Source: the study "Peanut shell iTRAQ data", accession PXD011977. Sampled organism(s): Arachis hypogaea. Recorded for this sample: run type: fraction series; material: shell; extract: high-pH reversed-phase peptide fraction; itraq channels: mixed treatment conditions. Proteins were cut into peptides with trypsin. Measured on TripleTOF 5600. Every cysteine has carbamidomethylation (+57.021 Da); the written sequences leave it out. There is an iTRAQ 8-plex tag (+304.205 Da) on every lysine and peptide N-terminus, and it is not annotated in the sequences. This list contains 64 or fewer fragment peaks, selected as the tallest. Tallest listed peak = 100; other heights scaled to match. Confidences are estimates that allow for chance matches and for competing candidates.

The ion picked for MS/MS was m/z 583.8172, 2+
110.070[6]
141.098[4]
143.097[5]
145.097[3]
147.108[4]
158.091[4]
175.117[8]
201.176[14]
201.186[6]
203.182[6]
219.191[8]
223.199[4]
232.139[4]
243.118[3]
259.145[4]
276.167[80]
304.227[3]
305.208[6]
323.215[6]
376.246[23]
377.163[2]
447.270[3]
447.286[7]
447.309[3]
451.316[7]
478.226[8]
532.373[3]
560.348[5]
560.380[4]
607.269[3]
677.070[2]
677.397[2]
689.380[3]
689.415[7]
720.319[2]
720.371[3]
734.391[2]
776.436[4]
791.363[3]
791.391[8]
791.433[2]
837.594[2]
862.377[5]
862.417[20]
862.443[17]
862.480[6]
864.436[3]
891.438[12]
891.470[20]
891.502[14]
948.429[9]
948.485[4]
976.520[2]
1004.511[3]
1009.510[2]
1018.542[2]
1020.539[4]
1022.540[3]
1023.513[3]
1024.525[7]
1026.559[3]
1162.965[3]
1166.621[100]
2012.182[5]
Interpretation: AALESDTR, 0.99
Modified residues: only the fixed ones
Monoisotopic mass: 1165.6246 Da
Precursor error: -4.0 ppm
Matched intensity: 34%
Backbone bonds with an ion: 7 of 7
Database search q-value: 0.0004
Stretches of unproven order: none
Peak identities: y1 +R 175.117, y2 +T 276.167, y4 +SD 478.226, y5 +E 607.269, y7 +AL 791.391, b1 +A 376.246, b2 +A 447.286, b3 +L 560.380, b4 +E 689.415, b5 +S 776.436, b6 +D 891.470, y1-NH3 158.091, y2-NH3 259.145, a3 532.373